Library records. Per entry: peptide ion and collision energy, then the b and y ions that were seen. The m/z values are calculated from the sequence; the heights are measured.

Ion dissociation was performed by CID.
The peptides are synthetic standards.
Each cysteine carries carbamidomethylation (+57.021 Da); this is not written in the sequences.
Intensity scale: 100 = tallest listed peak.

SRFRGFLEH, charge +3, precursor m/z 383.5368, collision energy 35
(143.063; 1) <y2²⁺>
(156.077; 18) <y1>
(196.108; 1) <b3²⁺>
(244.140; 1) <b2>
(273.140; 1) <y4²⁺>
(274.159; 2) <b4²⁺>
(285.119; 1) <y2>
(301.650; 1) <y5²⁺>
(302.669; 1) <b5²⁺>
(376.204; 1) <b6²⁺>
(379.701; 1) <y6²⁺>
(391.209; 1) <b3>
(398.203; 1) <y3>
(432.746; 6) <b7²⁺>
(453.235; 4) <y7²⁺>
(497.267; 100) <b8²⁺>
(531.286; 1) <y8²⁺>
(545.272; 1) <y4>
(547.310; 1) <b4>
(602.293; 1) <y5>
(604.331; 1) <b5>
(751.400; 1) <b6>
(758.394; 1) <y6>
(864.484; 1) <b7>

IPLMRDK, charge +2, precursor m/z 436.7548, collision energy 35
(147.113; 2) <y1>
(211.144; 6) <b2>
(262.140; 1) <y2>
(275.144; 1) <y4²⁺>
(324.228; 2) <b3>
(331.686; 5) <y5²⁺>
(363.702; 3) <b6²⁺>
(380.213; 100) <y6²⁺>
(418.241; 4) <y3>
(455.269; 1) <b4>
(549.281; 6) <y4>
(611.370; 1) <b5>
(662.365; 15) <y5>
(726.397; 6) <b6>
(759.418; 13) <y6>

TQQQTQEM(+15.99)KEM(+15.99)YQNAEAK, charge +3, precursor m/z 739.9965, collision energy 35
(218.150; 1) <y2>
(230.114; 7) <b2>
(330.669; 1) <y6²⁺>
(347.193; 2) <y3>
(358.172; 3) <b3>
(412.201; 1) <y7²⁺>
(418.230; 1) <y4>
(485.719; 1) <y8²⁺>
(486.231; 4) <b4>
(532.273; 4) <y5>
(550.240; 2) <y9²⁺>
(587.278; 3) <b5>
(614.287; 9) <y10²⁺>
(660.331; 6) <y6>
(698.298; 6) <b11²⁺>
(715.337; 3) <b6>
(779.829; 2) <b12²⁺>
(823.394; 10) <y7>
(844.380; 5) <b7>
(866.879; 32) <y14²⁺>
(900.880; 1) <b14²⁺>
(930.909; 33) <y15²⁺>
(970.430; 5) <y8>
(994.938; 100) <y16²⁺>
(1058.967; 1) <y17²⁺>
(1099.472; 2) <y9>
(1119.510; 1) <b9>
(1227.567; 1) <y10>
(1248.552; 1) <b10>
(1374.603; 1) <y11>
(1395.588; 1) <b11>
(1631.704; 1) <y13>

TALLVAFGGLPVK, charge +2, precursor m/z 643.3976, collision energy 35
(173.092; 1) <b2>
(246.181; 2) <y2>
(286.176; 10) <b3>
(343.234; 80) <y3>
(359.218; 1) <y7²⁺>
(399.260; 13) <b4>
(444.271; 1) <y9²⁺>
(456.318; 27) <y4>
(498.329; 22) <b5>
(500.813; 1) <y10²⁺>
(513.340; 21) <y5>
(557.355; 9) <y11²⁺>
(569.366; 18) <b6>
(570.361; 41) <y6>
(592.874; 1) <y12²⁺>
(716.434; 20) <b7>
(717.429; 45) <y7>
(773.456; 14) <b8>
(788.466; 62) <y8>
(830.477; 22) <b9>
(887.535; 40) <y9>
(943.561; 100) <b10>
(1000.619; 12) <y10>
(1040.614; 1) <b11>
(1113.703; 5) <y11>
(1139.682; 40) <b12>
(1184.740; 1) <y12>

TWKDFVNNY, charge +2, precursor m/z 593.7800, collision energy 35
(182.081; 8) <y1>
(288.134; 62) <b2>
(296.124; 22) <y2>
(339.666; 1) <b5²⁺>
(389.200; 1) <b6²⁺>
(410.167; 46) <y3>
(416.229; 11) <b3>
(446.222; 5) <b7²⁺>
(503.243; 54) <b8²⁺>
(509.235; 17) <y4>
(531.256; 9) <b4>
(543.256; 7) <y8²⁺>
(656.304; 6) <y5>
(678.325; 26) <b5>
(771.331; 21) <y6>
(777.393; 93) <b6>
(891.436; 42) <b7>
(899.426; 100) <y7>
(1005.479; 24) <b8>
(1085.505; 1) <y8>